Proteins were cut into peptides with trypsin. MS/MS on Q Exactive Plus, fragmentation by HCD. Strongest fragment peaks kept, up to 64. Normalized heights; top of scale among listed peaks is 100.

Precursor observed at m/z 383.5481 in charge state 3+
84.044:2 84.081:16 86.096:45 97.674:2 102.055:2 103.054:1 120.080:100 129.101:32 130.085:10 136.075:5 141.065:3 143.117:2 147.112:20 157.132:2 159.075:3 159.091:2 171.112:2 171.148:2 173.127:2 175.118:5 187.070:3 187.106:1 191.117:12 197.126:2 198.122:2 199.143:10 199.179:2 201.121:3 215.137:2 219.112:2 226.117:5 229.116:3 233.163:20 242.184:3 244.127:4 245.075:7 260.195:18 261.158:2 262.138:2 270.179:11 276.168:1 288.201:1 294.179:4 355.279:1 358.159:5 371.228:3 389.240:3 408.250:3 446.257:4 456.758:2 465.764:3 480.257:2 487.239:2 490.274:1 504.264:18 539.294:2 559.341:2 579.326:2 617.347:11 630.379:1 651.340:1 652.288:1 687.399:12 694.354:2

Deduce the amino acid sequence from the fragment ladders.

The precursor appears at m/z 383.5481 with charge 3+; its neutral mass is 1147.622 Da.

Reading the y ions from the C-terminus, with water plus a proton (19.018) as the start:
y1 147.112: +128.094 = K
y2 260.195: +113.083 = L/I
y3 389.240: +129.045 = maybe E
y4 446.257: +57.017 = G
y5 559.341: +113.084 = L/I
y6 630.379: +71.038 = A
y7 687.399: +57.020 = G
From the last y ion to the intact peptide (MH+): 461.23 = a gap of unknown composition

These steps get as far as <461.23>GALG<129.045>LK, leaving the gaps open. I and L are not distinguished.

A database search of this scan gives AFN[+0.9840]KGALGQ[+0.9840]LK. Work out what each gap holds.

AFN[+0.9840]K accounts for the 461.23 gap (calc. 461.227).
Q[+0.9840] accounts for the 129.045 gap (calc. 129.043).
The whole peptide comes to 1147.624 Da, against 1147.622 measured.

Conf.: 0.99
Ion assignments: imm K-NH3 = 84.081 | imm L/I = 86.096 | imm F = 120.080 | y1-H2O = 129.101 | y1-NH3 = 130.085 | internal LG-CO = 143.117 | y1 = 147.112 | internal GQ[+0.9840]-CO = 159.075 | internal LG = 171.112 | internal GQ[+0.9840] = 187.070 | a2 = 191.117 | b2 = 219.112 | y2-H2O = 242.184 | internal N[+0.9840]K = 244.127 | y2 = 260.195 | y3-H2O = 371.228 | y3 = 389.240 | y8++ = 408.250 | y4 = 446.257 | y9++ = 465.764 | y10++ = 539.294 | y5 = 559.341 | y6 = 630.379 | y7 = 687.399